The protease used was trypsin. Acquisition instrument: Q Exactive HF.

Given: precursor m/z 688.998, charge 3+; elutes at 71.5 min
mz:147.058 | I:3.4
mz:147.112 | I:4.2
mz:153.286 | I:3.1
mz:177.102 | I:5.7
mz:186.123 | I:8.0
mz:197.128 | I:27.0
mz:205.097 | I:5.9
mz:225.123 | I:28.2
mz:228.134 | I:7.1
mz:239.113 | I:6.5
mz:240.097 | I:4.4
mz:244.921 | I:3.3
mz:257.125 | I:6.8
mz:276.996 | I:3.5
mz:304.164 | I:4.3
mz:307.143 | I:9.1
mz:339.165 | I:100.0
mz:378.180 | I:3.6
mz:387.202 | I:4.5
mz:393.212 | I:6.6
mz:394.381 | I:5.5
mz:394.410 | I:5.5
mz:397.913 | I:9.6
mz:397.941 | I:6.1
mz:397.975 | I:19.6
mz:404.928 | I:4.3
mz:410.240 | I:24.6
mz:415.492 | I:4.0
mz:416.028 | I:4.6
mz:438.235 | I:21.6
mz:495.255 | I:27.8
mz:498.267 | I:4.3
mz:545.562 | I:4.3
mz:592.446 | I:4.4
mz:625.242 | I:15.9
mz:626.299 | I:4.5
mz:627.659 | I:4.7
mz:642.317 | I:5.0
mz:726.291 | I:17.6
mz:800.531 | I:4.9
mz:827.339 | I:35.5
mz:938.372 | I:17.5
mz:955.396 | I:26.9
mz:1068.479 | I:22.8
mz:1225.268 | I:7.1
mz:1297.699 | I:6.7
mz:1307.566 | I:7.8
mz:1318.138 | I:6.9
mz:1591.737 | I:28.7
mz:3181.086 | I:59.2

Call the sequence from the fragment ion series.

With m/z 688.998 and charge 3+, the precursor has a neutral mass of 2063.972 Da.

The y series is read from the C-terminus and starts from water plus a proton (19.018):
y1 147.112: +128.094 = K
y2 307.143: +160.031 = C(+57.02)
y3 378.180: +71.037 = A
y5 625.242: +247.062 = possibly C(+57.02) + S
y6 726.291: +101.049 = T
y7 827.339: +101.048 = T
y8 955.396: +128.057 = Q
y9 1068.479: +113.083 = L/I
Delta (MH+ - last y): 996.50 = an unassigned stretch

Reading the b ions from the N-terminus, with a proton (1.007) as the start:
b 225.123: +224.116 = an unassigned stretch
b 339.165: +114.042 = N
b 438.235: +99.070 = V
b 495.255: +57.020 = G
b 642.317: +147.062 = F

The complement of y 1068.479 lies 355.19 from b 642.317: an unassigned stretch

These steps get as far as [224.116]NVGF[355.19]LQTT[247.062]AC(+57.02)K, leaving the gaps open. L stands for leucine or isoleucine, which have the same mass.

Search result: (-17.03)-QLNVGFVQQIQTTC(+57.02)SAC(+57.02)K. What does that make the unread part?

(-17.03)-QL accounts for the 224.116 gap (calc. 224.116).
VQQ accounts for the 355.19 gap (calc. 355.186).
C(+57.02)S accounts for the 247.062 gap (calc. 247.063).
The whole peptide comes to 2063.977 Da, against 2063.972 measured.

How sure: 0.99
Fragment matches: 147.112 is y1+, 177.102 is internal GF-CO, 197.128 is a2+, 205.097 is internal GF, 225.123 is b2+, 228.134 is internal LN, 257.125 is internal QQ, 304.164 is internal VGF, 307.143 is y2+, 339.165 is b3+, 378.180 is y3+, 410.240 is a4+, 438.235 is b4+, 495.255 is b5+, 498.267 is internal QQIQ, 625.242 is y5+, 642.317 is b6+, 726.291 is y6+, 827.339 is y7+, 938.372 is y8-NH3+, 955.396 is y8+, 1068.479 is y9+, 1307.566 is y11-NH3+